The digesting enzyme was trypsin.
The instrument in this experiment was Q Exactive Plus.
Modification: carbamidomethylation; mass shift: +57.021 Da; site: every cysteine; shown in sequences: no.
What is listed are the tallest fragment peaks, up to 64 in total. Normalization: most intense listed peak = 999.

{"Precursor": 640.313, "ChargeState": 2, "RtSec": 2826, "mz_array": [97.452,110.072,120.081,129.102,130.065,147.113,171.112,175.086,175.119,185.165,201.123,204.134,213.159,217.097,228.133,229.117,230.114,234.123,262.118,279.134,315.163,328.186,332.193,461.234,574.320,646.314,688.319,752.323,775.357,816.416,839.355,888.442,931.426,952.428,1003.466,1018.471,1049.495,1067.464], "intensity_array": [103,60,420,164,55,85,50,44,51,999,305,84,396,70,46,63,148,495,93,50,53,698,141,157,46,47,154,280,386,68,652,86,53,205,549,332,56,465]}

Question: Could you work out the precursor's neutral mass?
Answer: 1278.611 Da, where the mass equals 2 times (m/z − 1.00728).

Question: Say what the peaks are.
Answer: y1 (147.113), y3 (332.193), y4 (461.234), y7 (752.323), y8 (839.355), y10 (1067.464), b2 (213.159), b3 (328.186), y1-H2O (129.102), y3-NH3 (315.163), y8-CH4SO (775.357), y9-CH4SO (888.442), y10-CH4SO (1003.466), a2 (185.165), internal IS (201.123), internal ID (229.117)

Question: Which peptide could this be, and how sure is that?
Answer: VIDISGSM[Oxidation]EGQK, 99%

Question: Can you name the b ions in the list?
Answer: b2 and b3.